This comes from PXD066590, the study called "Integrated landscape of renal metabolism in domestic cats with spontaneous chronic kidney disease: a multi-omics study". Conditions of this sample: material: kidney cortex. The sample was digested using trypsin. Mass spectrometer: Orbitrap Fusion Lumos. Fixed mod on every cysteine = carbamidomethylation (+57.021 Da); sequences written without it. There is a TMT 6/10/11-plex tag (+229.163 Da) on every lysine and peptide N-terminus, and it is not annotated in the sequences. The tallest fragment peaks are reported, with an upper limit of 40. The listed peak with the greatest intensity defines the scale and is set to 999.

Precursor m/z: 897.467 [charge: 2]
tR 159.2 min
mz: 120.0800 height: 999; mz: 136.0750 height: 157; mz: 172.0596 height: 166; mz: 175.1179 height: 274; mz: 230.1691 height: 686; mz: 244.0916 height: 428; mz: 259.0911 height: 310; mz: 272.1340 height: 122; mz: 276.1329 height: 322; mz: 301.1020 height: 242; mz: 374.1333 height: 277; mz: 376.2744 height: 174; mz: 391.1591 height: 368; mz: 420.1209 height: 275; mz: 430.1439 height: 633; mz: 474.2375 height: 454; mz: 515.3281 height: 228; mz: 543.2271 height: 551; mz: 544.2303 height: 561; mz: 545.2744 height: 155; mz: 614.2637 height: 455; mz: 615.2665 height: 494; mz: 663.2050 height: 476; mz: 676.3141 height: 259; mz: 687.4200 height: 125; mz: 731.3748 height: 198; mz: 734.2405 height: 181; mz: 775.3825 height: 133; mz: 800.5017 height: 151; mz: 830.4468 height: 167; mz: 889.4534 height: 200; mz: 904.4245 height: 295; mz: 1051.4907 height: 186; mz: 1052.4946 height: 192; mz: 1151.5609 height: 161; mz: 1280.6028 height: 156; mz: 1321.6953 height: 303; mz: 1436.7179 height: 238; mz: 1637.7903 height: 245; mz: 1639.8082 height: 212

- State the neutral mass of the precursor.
  With 1.00728 as the proton mass, (m/z − 1.00728) × 2 = 1792.919 Da.

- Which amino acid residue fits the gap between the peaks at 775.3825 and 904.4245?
  The observed gap, 129.0420, agrees with the residue mass of glutamate (E), 129.0426.

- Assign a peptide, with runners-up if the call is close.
  EDAMVEFVELLNR (confident, 99%)

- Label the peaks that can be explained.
  175.1179 -> y1 | 515.3281 -> y4 | 474.2375 -> b2 | 545.2744 -> b3 | 676.3141 -> b4 | 775.3825 -> b5 | 904.4245 -> b6 | 1051.4907 -> b7 | 272.1340 -> y2-NH3 | 120.0800 -> F immonium | 230.1691 -> intact tag | 1052.4946 -> b7 isotope